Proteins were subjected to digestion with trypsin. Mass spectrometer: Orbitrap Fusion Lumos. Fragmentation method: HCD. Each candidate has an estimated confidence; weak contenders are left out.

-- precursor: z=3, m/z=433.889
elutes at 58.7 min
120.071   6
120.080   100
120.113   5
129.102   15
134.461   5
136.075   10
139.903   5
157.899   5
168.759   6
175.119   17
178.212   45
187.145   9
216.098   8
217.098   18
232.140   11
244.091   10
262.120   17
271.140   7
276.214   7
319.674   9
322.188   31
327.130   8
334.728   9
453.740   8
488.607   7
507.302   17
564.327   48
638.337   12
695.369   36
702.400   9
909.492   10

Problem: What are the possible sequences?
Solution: FNETLMK(gg)FR [almost certain, 99%]

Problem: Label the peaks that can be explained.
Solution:
120.080: imm F
175.119: y1
216.098: int. NE-CO
244.091: int. NE
262.120: b2
322.188: y2
564.327: y3
695.369: y4
909.492: y6